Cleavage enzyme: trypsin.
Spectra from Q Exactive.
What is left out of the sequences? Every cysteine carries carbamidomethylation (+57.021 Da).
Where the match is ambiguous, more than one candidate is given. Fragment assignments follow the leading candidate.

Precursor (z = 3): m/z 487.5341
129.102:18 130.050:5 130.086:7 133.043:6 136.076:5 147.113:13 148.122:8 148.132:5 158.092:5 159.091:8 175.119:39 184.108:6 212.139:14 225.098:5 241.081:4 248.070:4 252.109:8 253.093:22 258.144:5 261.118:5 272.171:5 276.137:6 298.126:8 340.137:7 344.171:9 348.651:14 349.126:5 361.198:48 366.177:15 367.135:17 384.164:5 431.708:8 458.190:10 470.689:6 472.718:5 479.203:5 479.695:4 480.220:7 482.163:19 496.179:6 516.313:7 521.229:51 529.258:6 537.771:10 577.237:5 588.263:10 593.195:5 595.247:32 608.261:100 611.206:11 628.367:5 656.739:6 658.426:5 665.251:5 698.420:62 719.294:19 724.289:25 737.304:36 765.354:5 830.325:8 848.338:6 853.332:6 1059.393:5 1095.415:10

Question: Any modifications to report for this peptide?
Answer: Nope.

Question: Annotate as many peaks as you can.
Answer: 175.12 -> y1 +R, 361.20 -> y2 +W, 521.23 -> y3 +C, 261.12 -> y3++, 608.26 -> y4 +S, 737.30 -> y5 +E, 1095.42 -> y8 +NDE, 366.18 -> b3 +IDH, 480.22 -> b4 +N, 595.25 -> b5 +D, 298.13 -> b5++, 724.29 -> b6 +E, 853.33 -> b7 +E, 470.69 -> b8++ +S, 158.09 -> y1-NH3, 344.17 -> y2-NH3, 719.29 -> y5-H2O, 848.34 -> y6-H2O, 665.25 -> y10-H2O++, 577.24 -> b5-H2O, 225.10 -> int(DH-CO), 248.07 -> int(SC), 252.11 -> int(HN), 253.09 -> int(DH), 367.14 -> int(DHN), 482.16 -> int(DHND), 496.18 -> int(HNDE), 133.04 -> imm C(cam), 159.09 -> imm W

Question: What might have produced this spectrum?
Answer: IDHNDEESCWR
Reliability: 99%
Other contenders: -